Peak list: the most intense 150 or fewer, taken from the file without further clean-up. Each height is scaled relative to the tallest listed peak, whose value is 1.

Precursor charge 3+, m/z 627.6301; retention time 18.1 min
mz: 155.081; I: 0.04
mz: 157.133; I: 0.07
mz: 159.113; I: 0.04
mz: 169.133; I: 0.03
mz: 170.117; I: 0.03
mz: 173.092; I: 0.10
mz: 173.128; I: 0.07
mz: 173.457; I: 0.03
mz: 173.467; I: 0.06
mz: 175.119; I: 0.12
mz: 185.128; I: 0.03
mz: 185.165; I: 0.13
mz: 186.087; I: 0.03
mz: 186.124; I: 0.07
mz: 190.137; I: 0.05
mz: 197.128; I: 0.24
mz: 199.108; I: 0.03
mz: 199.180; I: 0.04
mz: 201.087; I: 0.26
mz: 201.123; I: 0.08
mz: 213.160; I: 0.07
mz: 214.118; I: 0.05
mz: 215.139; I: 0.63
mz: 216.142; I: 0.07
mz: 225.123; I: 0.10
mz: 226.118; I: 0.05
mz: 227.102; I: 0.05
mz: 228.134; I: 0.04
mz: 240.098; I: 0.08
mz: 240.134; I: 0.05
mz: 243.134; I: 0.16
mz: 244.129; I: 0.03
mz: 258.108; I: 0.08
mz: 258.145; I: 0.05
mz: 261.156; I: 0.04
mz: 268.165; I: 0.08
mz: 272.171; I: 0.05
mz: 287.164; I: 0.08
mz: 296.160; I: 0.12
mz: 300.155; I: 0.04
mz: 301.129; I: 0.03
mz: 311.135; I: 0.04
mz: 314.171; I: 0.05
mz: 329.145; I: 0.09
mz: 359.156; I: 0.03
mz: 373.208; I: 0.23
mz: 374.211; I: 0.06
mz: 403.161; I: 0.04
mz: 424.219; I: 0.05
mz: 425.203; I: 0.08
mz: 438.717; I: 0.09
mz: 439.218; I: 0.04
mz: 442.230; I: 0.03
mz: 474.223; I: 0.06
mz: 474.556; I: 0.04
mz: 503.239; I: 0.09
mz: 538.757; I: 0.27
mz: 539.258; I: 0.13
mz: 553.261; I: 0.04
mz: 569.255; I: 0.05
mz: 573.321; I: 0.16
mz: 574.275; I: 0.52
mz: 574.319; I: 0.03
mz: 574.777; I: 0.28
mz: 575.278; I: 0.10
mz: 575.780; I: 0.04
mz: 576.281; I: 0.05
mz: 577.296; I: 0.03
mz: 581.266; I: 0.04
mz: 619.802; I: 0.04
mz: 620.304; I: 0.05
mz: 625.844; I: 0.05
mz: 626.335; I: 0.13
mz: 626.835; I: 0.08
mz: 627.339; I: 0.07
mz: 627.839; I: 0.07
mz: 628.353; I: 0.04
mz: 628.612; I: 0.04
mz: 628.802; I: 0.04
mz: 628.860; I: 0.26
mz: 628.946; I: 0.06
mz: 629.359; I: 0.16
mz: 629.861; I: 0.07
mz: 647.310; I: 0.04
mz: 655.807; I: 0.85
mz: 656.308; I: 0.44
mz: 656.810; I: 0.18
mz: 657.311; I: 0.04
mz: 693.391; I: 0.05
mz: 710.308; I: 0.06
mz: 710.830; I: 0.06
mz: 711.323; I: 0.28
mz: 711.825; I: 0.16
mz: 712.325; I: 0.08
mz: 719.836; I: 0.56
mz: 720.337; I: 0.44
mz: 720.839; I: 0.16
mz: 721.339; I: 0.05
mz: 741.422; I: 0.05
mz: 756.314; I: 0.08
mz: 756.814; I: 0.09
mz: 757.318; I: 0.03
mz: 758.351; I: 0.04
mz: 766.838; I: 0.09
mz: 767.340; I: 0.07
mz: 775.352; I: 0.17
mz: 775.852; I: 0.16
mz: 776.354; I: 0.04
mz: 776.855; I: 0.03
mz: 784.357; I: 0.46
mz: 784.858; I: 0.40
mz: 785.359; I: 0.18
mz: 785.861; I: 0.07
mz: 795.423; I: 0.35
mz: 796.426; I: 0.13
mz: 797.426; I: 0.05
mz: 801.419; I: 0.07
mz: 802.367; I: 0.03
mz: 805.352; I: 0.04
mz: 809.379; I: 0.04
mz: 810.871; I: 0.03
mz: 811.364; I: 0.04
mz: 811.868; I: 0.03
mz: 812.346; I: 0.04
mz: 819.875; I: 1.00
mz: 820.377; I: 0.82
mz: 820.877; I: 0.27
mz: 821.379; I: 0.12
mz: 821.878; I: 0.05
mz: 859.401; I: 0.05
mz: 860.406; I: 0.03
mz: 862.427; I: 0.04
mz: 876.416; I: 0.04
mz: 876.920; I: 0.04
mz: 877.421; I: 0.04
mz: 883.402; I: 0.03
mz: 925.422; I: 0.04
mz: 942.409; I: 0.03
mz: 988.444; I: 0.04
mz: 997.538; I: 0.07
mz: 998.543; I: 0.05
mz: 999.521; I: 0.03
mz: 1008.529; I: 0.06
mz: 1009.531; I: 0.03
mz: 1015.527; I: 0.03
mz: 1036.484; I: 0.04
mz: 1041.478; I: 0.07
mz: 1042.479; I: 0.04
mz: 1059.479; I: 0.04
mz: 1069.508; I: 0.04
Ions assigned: 819.875 [y14²⁺] | 655.807 [y11²⁺] | 820.377 [y14²⁺ isotope] | 215.139 [a2] | 719.836 [y12²⁺] | 574.275 [y10²⁺] | 784.357 [y13²⁺] | 720.337 [y12²⁺ isotope] | 656.308 [y11²⁺ isotope] | 784.858 [y13²⁺ isotope] | 574.777 [y10²⁺ isotope] | 711.323 [y12-NH3²⁺] | 820.877 [y14²⁺ 2nd isotope] | 538.757 [y9²⁺] | 201.087 [internal AE] | 656.810 [y11²⁺ 2nd isotope] | 785.359 [y13²⁺ 2nd isotope] | 775.352 [y13-H2O²⁺] | 243.134 [b2] | 775.852 [y13-H2O²⁺ isotope] | 711.825 [y12-NH3²⁺ isotope] | 720.839 [y12²⁺ 2nd isotope] | 573.321 [y4] | 539.258 [y9²⁺ isotope] | 821.379 [y14²⁺ 3rd isotope] | 175.119 [y1] | 296.160 [b3-H2O] | 575.278 [y10²⁺ 2nd isotope] | 173.092 [internal AE-CO] | 225.123 [b2-H2O] | 329.145 [internal AEQ] | 438.717 [y7²⁺] | 503.239 [y8²⁺] | 712.325 [y12-NH3²⁺ 2nd isotope] | 425.203 [b4-H2O] | 258.108 [internal EQ] | 287.164 [y4²⁺] | 240.098 [internal EQ-H2O] | 785.861 [y13²⁺ 3rd isotope] | 216.142 [a2 isotope] | 157.133 [internal LA-CO] | 710.830 [y12-H2O²⁺] | 721.339 [y12²⁺ 3rd isotope] | 314.171 [b3] | 859.401 [y7-NH3] | 811.364 [y14-NH3²⁺] | 553.261 [b5-H2O] | 311.135 [internal AEQ-H2O] | 776.354 [y13-H2O²⁺ 2nd isotope] | 876.416 [b8] | 1059.479 [y9-NH3] | 657.311 [y11²⁺ 3rd isotope] | 439.218 [y7²⁺ isotope] | 575.780 [y10²⁺ 3rd isotope] | 758.351 [y6-NH3] | 877.421 [b8 isotope] | 811.868 [y14-NH3²⁺ isotope] | 810.871 [y14-H2O²⁺] | 860.406 [y7-NH3 isotope] | 776.855 [y13-H2O²⁺ 3rd isotope] | 185.128 [internal LA] | 442.230 [internal LAEQ] | 574.319 [y4 isotope]
Best candidate: ELAEQYAAETSDQNRR - 0.99
Elemental formula: C76H121N25O31; Calculated mass: 1879.8660 Da; Precursor error: +1.3 ppm; Matched intensity: 67%; Observed mass: 1879.868 Da; Order not fixed by the main ion series: E1-L2, T10-D12, Q13-R15

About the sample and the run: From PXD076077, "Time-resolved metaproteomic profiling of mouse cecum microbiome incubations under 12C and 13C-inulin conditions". Digested with trypsin. Instrument and fragmentation method: Orbitrap Fusion, HCD.